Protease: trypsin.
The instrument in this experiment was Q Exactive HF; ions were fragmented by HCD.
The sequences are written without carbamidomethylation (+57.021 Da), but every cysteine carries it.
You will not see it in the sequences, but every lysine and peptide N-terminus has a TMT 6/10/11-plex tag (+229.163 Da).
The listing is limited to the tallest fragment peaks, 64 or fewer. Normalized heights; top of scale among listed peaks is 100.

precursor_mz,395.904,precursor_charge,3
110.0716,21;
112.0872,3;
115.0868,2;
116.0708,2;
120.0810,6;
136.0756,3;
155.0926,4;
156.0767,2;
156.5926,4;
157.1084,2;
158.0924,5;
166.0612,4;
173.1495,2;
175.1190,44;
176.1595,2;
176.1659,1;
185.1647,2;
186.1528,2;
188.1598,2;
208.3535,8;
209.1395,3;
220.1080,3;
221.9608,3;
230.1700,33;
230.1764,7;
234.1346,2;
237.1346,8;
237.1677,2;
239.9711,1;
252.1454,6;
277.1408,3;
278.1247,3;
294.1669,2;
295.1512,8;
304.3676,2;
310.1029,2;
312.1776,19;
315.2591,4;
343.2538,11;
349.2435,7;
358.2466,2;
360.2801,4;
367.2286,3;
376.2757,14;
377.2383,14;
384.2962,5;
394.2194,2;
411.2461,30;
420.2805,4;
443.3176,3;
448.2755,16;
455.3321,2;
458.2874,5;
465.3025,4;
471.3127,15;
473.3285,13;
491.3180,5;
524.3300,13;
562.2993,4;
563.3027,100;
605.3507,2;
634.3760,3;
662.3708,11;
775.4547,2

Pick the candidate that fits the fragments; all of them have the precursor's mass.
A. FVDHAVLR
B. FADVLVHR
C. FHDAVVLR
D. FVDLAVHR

B
The matched b and y ions number 2 for A, 10 for B, 2 for C and 6 for D.

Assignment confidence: 0.99
Ions assigned: y1 (175.1190); y2 (312.1776); y2++ (156.5926); y3 (411.2461); y4 (524.3300); b1 (377.2383); b2 (448.2755); b3 (563.3027); b4 (662.3708); b5 (775.4547); y1-H2O (157.1084); y1-NH3 (158.0924); y2-H2O (294.1669); y2-NH3 (295.1512); y3-NH3 (394.2194); a1 (349.2435); a2 (420.2805); a4 (634.3760); int(VH-CO) (209.1395); int(VH) (237.1346); Imm-H (110.0716); Imm-R-NH3 (112.0872); Imm-F (120.0810); intact tag (230.1700)